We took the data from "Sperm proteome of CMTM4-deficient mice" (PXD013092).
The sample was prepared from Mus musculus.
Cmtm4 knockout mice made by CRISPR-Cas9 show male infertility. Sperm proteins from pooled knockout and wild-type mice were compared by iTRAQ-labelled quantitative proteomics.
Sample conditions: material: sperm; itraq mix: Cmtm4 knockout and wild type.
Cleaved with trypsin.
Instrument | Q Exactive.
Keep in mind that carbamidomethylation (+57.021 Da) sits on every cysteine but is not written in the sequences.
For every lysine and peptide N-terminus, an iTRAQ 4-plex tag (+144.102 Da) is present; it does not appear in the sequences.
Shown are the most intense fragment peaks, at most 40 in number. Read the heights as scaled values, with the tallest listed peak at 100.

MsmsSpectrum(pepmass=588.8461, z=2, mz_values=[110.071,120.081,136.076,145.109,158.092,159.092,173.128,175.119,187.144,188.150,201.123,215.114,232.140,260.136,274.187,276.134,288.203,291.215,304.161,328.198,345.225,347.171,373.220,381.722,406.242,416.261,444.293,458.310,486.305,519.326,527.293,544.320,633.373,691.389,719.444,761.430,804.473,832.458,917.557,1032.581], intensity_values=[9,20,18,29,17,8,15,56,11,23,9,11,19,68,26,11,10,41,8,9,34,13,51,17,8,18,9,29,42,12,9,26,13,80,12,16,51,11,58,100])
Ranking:
* DLLFQALGR	very high
Chemical formula: C51[13C]3H89N14[15N]O14
Precursor mass error: -0.7 ppm
Matched intensity: 66%
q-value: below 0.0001
Precursor neutral mass: 1175.678 Da
Peaks accounted for:
* 120.081 = immonium F
* 145.109 = tag ion
* 158.092 = y1-NH3
* 175.119 = y1
* 215.114 = y2-NH3
* 232.140 = y2
* 260.136 = b1
* 276.134 = internal FQ
* 328.198 = y3-NH3
* 345.225 = y3
* 347.171 = internal FQA
* 373.220 = b2
* 416.261 = y4
* 458.310 = a3
* 486.305 = b3
* 527.293 = y5-NH3
* 544.320 = y5
* 633.373 = b4
* 691.389 = y6
* 761.430 = b5
* 804.473 = y7
* 917.557 = y8